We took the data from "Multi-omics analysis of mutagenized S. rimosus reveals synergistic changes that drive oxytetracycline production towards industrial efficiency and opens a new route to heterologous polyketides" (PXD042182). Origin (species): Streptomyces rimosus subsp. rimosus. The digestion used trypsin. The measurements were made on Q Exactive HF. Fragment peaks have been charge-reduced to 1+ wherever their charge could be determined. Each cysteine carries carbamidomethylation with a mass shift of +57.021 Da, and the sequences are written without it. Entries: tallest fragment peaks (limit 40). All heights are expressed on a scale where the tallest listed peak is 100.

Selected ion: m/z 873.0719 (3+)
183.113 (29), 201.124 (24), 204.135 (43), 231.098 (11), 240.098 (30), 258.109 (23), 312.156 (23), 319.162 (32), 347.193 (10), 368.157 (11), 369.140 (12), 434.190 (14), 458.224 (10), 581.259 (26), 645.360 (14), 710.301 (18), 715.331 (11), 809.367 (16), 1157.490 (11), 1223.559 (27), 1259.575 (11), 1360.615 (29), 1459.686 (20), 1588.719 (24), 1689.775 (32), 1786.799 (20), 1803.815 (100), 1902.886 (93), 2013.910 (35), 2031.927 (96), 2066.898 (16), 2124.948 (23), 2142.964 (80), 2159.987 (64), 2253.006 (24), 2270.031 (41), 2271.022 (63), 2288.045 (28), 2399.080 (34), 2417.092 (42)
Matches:
  VTEQQEVNTEVHREEVEFDDGK (prob. 0.99)
Mass error: -0.0 ppm
Intensity explained: 91%
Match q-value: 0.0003
Protein: PRC-barrel domain protein (SRIMR7_11620, A0ABY3YY85)
Taxon: Streptomyces rimosus
Observed mass: 2616.194 Da
Fragment ions: [(183.113, "b2-H2O"), (201.124, "b2"), (204.135, "y2"), (231.098, "int(TE)"), (240.098, "int(EQ-H2O)"), (258.109, "int(EQ)"), (312.156, "b3-H2O"), (319.162, "y3"), (434.190, "y4"), (458.224, "b4"), (581.259, "y5"), (710.301, "y6"), (715.331, "b6"), (809.367, "y7"), (1223.559, "y10"), (1259.575, "y21^2+"), (1360.615, "y11"), (1459.686, "y12"), (1588.719, "y13"), (1689.775, "y14"), (1786.799, "y15-NH3"), (1803.815, "y15"), (1902.886, "y16"), (2013.910, "y17-H2O"), (2031.927, "y17"), (2142.964, "y18-NH3"), (2159.987, "y18"), (2270.031, "y19-H2O"), (2271.022, "y19-NH3"), (2288.045, "y19"), (2399.080, "y20-H2O"), (2417.092, "y20")]